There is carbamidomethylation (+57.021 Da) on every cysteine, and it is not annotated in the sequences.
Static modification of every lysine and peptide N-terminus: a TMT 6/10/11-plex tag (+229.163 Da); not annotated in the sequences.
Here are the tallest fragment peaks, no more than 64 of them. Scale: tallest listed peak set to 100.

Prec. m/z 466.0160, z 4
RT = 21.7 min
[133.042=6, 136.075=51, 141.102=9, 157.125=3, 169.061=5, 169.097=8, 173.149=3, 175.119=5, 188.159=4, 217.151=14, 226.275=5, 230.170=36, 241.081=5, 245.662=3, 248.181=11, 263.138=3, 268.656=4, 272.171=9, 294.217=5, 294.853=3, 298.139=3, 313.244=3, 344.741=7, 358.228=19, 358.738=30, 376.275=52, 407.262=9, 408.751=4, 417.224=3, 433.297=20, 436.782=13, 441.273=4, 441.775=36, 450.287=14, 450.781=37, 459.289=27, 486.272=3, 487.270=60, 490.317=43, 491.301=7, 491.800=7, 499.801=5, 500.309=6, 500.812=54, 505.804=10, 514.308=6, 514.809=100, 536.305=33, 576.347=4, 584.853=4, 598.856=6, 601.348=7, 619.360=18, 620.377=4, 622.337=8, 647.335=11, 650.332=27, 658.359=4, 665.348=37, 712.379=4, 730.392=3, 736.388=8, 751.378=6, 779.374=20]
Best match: KEPSQPAECK - 0.99
PTMs: only the fixed ones
Formula: C72[13C]12H140N17[15N]3O24S
Theoretical neutral mass: 1860.0384 Da
Cleavages seen: 9 of 9
Source protein: Isoform 2 of Nucleosome assembly protein 1-like 4 (NAP1L4, Q99733-2)
Protein positions: 375-384
Stretches of unproven order: none
Peak annotations: Imm-C(cam) at 133.042 | intact tag at 230.170 | y2++ at 268.656 | b1++ at 294.217 | PAE internal at 298.139 | b2++ at 358.738 | y1 at 376.275 | b3++ at 407.262 | y5++ at 417.224 | b4-H2O++ at 441.775 | b4++ at 450.781 | b5-H2O++ at 505.804 | b5++ at 514.809 | y2 at 536.305 | b7++ at 598.856 | y3-H2O at 647.335 | y3 at 665.348 | y4 at 736.388

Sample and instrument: Derived from Homo sapiens. Peptides were produced with trypsin as the protease. Fragment spectra were generated by HCD and measured on Orbitrap Fusion.